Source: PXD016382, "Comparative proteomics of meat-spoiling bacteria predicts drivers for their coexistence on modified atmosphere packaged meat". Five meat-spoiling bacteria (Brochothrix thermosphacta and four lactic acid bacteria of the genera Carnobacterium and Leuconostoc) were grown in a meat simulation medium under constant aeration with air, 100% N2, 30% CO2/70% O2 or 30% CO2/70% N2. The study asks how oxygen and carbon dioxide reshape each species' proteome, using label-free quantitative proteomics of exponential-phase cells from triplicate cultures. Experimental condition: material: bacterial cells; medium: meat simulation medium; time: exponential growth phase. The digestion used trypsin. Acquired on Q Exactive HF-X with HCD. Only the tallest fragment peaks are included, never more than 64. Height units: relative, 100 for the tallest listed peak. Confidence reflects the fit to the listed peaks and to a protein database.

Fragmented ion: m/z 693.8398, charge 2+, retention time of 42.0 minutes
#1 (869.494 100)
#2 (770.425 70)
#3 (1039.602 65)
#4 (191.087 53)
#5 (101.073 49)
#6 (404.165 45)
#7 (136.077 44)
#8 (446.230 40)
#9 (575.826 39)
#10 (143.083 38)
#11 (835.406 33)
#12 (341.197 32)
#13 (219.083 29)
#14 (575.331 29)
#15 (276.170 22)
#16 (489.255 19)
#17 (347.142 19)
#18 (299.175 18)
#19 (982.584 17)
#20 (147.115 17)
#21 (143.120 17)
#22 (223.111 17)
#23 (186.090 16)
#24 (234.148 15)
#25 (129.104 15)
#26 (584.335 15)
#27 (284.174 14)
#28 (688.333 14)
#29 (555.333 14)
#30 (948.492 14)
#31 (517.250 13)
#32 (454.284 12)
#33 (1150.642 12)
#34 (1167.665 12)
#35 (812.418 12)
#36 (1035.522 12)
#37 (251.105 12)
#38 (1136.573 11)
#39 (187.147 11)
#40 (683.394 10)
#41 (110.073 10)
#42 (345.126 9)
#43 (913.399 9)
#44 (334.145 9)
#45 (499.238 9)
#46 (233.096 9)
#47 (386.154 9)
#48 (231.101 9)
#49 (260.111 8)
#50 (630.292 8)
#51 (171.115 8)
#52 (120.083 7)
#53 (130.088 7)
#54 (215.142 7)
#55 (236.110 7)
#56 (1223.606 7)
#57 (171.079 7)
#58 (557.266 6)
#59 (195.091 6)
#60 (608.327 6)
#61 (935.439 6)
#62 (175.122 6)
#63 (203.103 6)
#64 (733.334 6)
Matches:
- YSTSLFNQPDSK (99%)
Chemical formula: C61H91N15O22; Intensity explained: 28%; Backbone bonds with an ion: 9 of 11; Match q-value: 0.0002; Protein: Serine hydrolase (RAK27_01975, A0AAW9JZ55); Protein's organism: Carnobacterium maltaromaticum; Neutral mass: 1385.665 Da; Order taken from the database: N7-Q8, P9-D10
Interpreted peaks: y1 at 147.115, y2 at 234.148, y4 at 446.230, y6 at 688.333, y7 at 835.406, y8 at 948.492, y9 at 1035.522, y10 at 1136.573, y11 at 1223.606, b2 at 251.105, y1-H2O at 129.104, y1-NH3 at 130.088, y5-NH3 at 557.266, b2-H2O at 233.096, b3-H2O at 334.145, a2 at 223.111, imm Q at 101.073, imm F at 120.083, imm Y at 136.077
Probably co-isolated: SMQGIVSQTIGHK, charge 2, m/z 693.37; its peaks: b2 at 219.083, y2 at 284.174, y3 at 341.197, b3 at 347.142, b4 at 404.165, y4 at 454.284, b5 at 517.250, y5 at 555.333, y6 at 683.394, y7 at 770.425, y8 at 869.494, y9 at 982.584, y10 at 1039.602, y11 at 1167.665